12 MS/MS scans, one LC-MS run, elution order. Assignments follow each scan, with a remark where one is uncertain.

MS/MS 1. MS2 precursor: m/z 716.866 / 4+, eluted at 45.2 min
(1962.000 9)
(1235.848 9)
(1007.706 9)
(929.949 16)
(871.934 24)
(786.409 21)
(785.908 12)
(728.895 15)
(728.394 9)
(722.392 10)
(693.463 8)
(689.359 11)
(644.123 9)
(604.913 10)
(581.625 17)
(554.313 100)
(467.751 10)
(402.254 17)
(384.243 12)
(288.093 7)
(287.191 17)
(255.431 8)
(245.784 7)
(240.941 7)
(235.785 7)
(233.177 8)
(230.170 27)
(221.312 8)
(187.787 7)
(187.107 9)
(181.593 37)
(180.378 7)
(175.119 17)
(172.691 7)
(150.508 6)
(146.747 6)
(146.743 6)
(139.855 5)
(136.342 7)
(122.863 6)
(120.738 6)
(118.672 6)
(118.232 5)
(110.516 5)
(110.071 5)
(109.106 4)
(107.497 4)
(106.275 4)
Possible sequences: no peptide assigned

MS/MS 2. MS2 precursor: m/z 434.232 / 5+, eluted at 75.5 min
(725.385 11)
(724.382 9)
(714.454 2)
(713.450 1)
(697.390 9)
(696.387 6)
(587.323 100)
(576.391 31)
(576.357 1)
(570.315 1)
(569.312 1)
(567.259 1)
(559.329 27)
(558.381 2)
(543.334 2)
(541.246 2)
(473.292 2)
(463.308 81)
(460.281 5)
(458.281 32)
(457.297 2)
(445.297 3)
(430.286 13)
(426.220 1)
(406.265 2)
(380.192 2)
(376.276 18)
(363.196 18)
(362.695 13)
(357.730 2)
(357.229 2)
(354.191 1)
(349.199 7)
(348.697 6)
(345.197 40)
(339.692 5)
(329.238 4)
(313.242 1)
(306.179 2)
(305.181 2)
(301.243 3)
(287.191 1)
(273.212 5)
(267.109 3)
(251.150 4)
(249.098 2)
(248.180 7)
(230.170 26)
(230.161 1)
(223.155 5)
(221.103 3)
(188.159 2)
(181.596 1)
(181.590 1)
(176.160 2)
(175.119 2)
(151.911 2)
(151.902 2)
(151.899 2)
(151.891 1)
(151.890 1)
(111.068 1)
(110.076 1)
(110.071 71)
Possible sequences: no confident match

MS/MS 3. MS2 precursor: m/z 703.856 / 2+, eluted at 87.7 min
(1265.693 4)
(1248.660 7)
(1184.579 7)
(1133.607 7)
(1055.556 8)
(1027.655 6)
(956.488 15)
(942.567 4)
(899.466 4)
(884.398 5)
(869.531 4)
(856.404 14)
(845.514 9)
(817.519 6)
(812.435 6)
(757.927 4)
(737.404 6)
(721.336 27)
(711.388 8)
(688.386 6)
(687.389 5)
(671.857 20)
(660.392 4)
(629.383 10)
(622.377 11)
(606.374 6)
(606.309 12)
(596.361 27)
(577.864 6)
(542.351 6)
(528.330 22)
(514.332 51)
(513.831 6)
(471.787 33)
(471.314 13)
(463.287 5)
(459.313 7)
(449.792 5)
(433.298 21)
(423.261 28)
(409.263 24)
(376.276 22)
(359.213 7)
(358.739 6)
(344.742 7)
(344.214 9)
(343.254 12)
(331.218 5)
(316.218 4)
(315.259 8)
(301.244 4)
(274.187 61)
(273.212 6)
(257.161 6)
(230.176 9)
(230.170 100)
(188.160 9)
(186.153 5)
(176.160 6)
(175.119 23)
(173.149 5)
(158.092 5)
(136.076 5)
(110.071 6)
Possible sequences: {"(tmt)-NFDDYM(ox)K(tmt)": "75%"}
Peak labels: [(136.076, "Y immonium"), (230.170, "intact tag"), (316.218, "a1"), (344.214, "b1"), (376.276, "y1"), (459.313, "y2-CH4SO"), (463.287, "a2"), (606.309, "b3"), (622.377, "y3-CH4SO"), (671.857, "precursor-CH4SO²⁺"), (721.336, "b4"), (737.404, "y4-CH4SO"), (856.404, "a5"), (884.398, "b5")]
Another precursor seems to contribute: (tmt)-EK(tmt)EPIVGSTDYGK(tmt) (3+), giving y2 433.298, y3 596.361, y4 711.388, y5 812.435, b3 845.514, y6 899.466, b4 942.567, y7 956.488, y8 1055.556, y10 1265.693

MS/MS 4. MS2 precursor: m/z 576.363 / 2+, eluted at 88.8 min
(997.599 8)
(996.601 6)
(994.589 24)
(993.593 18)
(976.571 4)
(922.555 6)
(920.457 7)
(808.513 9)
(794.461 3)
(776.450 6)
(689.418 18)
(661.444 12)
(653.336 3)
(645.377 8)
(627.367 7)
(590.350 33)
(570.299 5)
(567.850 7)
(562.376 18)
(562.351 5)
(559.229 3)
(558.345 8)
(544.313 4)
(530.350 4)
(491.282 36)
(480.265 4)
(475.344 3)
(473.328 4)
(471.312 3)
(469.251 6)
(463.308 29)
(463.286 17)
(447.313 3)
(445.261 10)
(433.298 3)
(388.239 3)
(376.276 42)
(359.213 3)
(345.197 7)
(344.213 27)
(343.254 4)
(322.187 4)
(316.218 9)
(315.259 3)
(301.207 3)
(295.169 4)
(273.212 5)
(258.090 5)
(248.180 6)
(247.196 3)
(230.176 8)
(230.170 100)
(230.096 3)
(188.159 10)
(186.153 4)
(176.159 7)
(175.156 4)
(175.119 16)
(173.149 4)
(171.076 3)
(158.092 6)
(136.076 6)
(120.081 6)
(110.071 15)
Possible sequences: none found

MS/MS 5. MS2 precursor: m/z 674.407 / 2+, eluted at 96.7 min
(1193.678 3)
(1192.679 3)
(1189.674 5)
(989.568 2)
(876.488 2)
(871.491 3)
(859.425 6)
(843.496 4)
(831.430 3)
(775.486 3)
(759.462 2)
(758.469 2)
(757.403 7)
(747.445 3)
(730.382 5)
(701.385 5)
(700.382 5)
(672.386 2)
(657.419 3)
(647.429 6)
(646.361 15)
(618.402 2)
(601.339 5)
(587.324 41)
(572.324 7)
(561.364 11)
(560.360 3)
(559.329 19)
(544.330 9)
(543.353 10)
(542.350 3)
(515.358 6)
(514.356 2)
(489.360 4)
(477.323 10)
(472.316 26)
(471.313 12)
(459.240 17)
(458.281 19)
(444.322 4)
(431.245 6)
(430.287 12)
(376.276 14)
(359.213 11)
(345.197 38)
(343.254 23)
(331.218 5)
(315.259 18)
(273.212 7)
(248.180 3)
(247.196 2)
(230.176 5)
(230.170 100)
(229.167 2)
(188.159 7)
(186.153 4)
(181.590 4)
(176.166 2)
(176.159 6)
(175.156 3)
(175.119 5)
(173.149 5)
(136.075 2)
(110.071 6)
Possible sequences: {"(tmt)-DNIQGITK(tmt) picked at isotope +1": "90%"}
Elemental formula: C53[13C]8H105N13[15N]2O18
Share of listed intensity explained: 39%
Peak labels: [(230.170, "intact tag"), (345.197, "b1"), (376.276, "y1"), (431.245, "a2"), (459.240, "b2"), (477.323, "y2"), (544.330, "a3"), (572.324, "b3"), (647.429, "y4"), (672.386, "a4"), (700.382, "b4"), (701.385, "b4 isotope"), (757.403, "b5"), (775.486, "y5")]

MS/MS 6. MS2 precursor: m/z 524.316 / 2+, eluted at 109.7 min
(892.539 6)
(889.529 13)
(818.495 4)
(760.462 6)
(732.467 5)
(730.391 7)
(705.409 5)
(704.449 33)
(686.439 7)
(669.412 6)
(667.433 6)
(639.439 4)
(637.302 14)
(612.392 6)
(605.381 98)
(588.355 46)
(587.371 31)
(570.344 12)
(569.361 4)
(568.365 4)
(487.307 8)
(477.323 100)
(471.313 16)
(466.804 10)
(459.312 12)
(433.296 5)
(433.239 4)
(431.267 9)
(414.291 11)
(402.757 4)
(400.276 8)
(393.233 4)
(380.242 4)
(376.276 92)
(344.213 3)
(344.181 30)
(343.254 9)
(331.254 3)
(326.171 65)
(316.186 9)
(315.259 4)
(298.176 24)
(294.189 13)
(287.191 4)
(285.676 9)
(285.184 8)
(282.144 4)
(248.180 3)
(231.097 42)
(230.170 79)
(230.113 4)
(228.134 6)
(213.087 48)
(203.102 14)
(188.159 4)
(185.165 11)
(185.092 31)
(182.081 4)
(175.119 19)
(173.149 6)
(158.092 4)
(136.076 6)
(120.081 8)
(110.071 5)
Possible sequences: {"(ac)-TSLINTK(tmt)": "45%"}
Peak labels: [(203.102, "a2"), (213.087, "b2-H2O"), (228.134, "int(IN)"), (230.170, "intact tag"), (231.097, "b2"), (316.186, "a3"), (326.171, "b3-H2O"), (344.181, "b3"), (344.213, "y4-NH3²⁺"), (376.276, "y1"), (459.312, "y2-H2O"), (477.323, "y2"), (686.439, "y4-H2O"), (704.449, "y4")]

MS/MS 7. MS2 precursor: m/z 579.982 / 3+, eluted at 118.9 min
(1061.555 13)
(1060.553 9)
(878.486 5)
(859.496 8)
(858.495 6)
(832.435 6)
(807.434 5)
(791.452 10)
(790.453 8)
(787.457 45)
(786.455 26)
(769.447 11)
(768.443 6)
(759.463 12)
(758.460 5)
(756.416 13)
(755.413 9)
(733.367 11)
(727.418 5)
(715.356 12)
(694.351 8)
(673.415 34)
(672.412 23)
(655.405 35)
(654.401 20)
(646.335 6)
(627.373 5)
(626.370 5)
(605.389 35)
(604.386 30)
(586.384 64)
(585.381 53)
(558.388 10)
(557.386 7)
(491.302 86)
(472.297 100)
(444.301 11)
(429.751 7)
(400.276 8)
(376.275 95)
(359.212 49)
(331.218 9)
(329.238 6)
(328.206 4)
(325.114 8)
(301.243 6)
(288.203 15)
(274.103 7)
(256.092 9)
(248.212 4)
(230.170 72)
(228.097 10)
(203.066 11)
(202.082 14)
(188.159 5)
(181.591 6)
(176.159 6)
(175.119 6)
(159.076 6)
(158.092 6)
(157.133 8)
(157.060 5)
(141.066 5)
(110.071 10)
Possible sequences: {"(tmt)-NSGSASVVLGAYDLR": "75%"}
Peak labels: [(158.092, "y1-NH3"), (175.119, "y1"), (230.170, "intact tag"), (288.203, "y2"), (646.335, "b5"), (694.351, "y6"), (715.356, "b6-H2O"), (733.367, "b6"), (807.434, "y7"), (832.435, "b7")]

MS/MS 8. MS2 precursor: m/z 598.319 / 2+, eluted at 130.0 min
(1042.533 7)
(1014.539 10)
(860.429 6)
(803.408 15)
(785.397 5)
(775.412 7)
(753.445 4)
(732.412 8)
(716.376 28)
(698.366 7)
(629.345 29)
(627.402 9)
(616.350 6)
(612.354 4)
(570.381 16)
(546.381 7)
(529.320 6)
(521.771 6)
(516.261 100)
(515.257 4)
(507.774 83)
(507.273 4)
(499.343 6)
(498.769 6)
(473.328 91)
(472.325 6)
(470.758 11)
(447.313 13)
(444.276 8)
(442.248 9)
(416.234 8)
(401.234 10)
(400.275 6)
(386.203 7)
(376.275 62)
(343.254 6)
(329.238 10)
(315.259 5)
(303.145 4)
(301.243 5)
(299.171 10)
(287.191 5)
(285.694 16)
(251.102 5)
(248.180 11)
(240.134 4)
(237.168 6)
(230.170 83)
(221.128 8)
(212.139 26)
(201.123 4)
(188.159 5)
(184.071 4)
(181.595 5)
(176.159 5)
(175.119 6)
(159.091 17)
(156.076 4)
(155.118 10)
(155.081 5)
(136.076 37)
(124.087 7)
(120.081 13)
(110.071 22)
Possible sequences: no confident match

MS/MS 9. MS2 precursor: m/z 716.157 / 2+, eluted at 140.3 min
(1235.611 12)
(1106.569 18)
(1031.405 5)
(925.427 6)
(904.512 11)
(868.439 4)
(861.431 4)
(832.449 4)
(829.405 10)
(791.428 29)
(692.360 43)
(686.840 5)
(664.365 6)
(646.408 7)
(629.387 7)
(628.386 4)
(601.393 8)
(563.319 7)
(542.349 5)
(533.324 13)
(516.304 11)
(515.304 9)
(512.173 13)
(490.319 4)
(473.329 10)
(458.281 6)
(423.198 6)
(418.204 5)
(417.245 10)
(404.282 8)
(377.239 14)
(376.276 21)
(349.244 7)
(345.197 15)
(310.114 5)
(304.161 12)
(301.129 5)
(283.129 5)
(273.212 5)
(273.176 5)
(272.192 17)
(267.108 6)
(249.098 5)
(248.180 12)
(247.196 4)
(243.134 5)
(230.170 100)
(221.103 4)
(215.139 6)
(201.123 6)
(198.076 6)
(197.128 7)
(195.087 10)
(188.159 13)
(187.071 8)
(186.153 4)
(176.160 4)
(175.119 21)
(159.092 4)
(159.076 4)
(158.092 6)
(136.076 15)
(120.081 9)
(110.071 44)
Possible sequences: unassigned

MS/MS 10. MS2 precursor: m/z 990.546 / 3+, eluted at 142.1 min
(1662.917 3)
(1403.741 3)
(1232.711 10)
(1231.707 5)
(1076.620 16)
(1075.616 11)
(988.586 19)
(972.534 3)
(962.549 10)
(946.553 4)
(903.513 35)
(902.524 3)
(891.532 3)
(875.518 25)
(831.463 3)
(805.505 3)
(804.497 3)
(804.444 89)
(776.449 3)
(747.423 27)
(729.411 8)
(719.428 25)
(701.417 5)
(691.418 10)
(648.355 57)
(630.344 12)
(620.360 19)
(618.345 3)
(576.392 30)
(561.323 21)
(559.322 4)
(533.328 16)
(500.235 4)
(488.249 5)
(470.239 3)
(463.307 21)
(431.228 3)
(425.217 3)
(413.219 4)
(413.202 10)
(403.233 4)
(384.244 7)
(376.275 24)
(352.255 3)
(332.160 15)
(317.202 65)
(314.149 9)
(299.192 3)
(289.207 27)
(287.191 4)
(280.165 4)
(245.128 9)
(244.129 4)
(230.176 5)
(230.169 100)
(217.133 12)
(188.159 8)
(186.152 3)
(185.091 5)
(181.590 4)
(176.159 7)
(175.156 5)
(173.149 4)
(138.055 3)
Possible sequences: not identified
Part of the spectrum fits: (tmt)-SPFSVGVSPSLDLSK(tmt) (2+), giving y1 376.275, y2 463.307, b3 561.323, y3 576.392, b4 648.355, y4 691.418, b5 747.423, b6 804.444, y5 804.497, y6 891.532, b7 903.513, y7 988.586, y8 1075.616, y10 1231.707

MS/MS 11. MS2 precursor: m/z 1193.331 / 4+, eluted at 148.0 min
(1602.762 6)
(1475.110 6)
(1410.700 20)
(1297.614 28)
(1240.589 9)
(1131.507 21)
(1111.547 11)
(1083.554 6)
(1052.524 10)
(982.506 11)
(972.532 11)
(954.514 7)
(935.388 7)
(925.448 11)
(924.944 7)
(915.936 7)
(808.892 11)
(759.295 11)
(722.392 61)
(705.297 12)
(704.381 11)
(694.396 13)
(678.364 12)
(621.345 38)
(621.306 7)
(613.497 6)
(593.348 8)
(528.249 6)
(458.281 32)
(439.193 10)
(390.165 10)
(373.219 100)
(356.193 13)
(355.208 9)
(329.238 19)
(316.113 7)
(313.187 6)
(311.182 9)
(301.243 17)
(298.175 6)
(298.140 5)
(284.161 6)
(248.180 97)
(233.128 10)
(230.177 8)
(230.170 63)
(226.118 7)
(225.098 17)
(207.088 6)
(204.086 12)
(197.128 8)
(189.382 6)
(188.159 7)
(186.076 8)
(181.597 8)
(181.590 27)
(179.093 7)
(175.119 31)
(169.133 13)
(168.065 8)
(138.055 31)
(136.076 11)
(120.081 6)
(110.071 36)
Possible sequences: no reliable match

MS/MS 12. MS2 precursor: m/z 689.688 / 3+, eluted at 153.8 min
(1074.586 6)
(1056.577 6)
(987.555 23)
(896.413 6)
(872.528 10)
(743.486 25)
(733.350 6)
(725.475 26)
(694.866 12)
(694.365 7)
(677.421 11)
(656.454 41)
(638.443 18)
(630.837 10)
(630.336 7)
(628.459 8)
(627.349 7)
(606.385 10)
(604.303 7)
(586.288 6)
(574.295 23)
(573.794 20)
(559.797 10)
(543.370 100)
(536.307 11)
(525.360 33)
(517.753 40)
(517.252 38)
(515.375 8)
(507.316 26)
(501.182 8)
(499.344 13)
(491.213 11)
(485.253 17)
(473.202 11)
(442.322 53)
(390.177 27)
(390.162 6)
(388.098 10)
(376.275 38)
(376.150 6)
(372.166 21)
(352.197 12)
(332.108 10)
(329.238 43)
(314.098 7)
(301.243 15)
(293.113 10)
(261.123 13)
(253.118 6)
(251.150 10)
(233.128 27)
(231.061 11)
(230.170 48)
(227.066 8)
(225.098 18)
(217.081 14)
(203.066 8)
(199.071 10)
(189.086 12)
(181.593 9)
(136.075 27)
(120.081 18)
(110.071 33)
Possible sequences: unassigned

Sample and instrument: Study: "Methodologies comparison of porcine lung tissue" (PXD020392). Taxon: Sus scrofa domesticus. Lung proteins extracted by boiling in SDS/NP-40 lysis buffer, BCA and in-gel quantitation, TMT 11-plex labelling, peptide fractionation, Orbitrap LC-MS with MS2, SPS-MS3 or RTS-MS3 acquisition. Experimental condition: material: lung tissue; tmt mix: control and hydrogen sulfide inhalation lung samples; fraction: fraction 4. The digesting enzyme was trypsin. Tandem mass spectra were obtained on Orbitrap Fusion Lumos by means of HCD fragmentation.